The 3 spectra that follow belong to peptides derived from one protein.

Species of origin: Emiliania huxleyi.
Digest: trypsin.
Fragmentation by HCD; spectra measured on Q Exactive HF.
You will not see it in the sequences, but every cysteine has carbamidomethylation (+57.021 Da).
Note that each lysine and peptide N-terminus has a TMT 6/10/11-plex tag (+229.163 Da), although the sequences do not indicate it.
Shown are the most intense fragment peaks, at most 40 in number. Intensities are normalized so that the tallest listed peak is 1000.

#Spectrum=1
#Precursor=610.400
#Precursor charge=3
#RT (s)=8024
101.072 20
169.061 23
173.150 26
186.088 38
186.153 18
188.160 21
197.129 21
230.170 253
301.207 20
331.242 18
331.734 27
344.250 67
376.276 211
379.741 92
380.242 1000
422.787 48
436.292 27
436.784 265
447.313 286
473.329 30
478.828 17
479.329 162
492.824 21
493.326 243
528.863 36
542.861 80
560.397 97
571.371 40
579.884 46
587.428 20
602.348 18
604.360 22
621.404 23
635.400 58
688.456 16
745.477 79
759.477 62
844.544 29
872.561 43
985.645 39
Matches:
1. KGDLLVGQIAK, firm, 99%
Assigned peaks: [(101.072, "imm(Q)"), (186.088, "internal GQ"), (230.170, "tag ion"), (376.276, "y1"), (380.242, "b3 2+"), (436.784, "b4 2+"), (447.313, "y2"), (493.326, "b5 2+"), (542.861, "b6 2+"), (560.397, "y3"), (571.371, "b7 2+"), (587.428, "b1"), (635.400, "b8 2+"), (688.456, "y4"), (745.477, "y5"), (759.477, "b3"), (844.544, "y6"), (872.561, "b4"), (985.645, "b5")]

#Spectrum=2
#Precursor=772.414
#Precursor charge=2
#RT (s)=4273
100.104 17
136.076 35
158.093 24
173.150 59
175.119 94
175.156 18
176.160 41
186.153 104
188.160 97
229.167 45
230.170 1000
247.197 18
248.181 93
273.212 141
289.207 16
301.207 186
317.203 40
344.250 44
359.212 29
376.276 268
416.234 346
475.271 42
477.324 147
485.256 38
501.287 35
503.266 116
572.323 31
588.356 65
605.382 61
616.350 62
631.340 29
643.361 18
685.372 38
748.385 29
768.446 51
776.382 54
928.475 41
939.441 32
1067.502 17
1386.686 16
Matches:
1. ADSLCYQTK, firm, 99%
Assigned peaks: [(136.076, "imm(Y)"), (230.170, "tag ion"), (273.212, "a1"), (301.207, "b1"), (376.276, "y1"), (416.234, "b2"), (475.271, "a3"), (477.324, "y2"), (485.256, "b3-H2O"), (503.266, "b3"), (588.356, "y3-NH3"), (605.382, "y3"), (616.350, "b4"), (748.385, "a5"), (768.446, "y4"), (776.382, "b5"), (928.475, "y5"), (939.441, "b6"), (1067.502, "b7")]

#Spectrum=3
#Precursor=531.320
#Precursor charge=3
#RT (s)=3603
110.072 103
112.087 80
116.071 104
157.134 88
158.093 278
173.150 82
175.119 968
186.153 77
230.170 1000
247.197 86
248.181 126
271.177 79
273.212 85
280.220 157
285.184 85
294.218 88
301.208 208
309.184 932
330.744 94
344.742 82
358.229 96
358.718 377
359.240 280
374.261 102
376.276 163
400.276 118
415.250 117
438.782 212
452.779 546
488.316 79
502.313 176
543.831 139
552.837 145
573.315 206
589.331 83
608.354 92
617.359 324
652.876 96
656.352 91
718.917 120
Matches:
1. KTSEVTEALR, firm, 99%
Assigned peaks: [(112.087, "imm(R-NH3)"), (158.093, "y1-NH3"), (175.119, "y1"), (230.170, "tag ion"), (271.177, "y2-NH3"), (294.218, "b1 2+"), (344.742, "b2 2+"), (359.240, "y3"), (452.779, "b4 2+"), (502.313, "b5 2+"), (543.831, "b6-H2O 2+"), (552.837, "b6 2+"), (589.331, "y5"), (608.354, "b7-H2O 2+"), (617.359, "b7 2+"), (652.876, "b8 2+")]

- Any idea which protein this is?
  Chaperone protein dnaK (dnaK, Q4G366).

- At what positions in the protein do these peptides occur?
  KGDLLVGQIAK (45-55), KTSEVTEALR (76-85), ADSLCYQTK (533-541).

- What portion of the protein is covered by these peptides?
  Out of 623 residues, 30; that is 5%.